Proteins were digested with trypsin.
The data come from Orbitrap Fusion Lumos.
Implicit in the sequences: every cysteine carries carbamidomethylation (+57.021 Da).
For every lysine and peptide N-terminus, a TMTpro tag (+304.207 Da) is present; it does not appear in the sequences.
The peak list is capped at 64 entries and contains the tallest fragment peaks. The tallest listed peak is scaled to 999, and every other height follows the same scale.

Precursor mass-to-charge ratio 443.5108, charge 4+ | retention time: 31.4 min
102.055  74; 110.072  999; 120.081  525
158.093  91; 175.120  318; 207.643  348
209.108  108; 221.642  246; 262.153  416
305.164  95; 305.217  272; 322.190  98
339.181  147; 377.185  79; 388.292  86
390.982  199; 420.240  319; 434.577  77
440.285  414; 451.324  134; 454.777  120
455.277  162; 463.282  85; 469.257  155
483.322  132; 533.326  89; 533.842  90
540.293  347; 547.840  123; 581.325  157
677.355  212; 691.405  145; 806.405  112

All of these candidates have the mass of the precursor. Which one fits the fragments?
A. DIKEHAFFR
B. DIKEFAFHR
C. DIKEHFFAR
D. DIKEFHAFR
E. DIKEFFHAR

Which one? A, DIKEHAFFR.

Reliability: 0.99
Fragment annotation:
- 110.07: immonium H
- 120.08: immonium F
- 540.29: y4
- 420.24: b1
- 175.12: y1
- 305.22: cleaved tag
- 677.36: y5
- 469.26: y3
- 339.18: y5^2+
- 483.32: b3^2+
- 547.84: b4^2+
- 806.41: y6
- 322.19: y2
- 305.16: y2-NH3
- 158.09: y1-NH3
- 533.33: b2
- 102.06: immonium E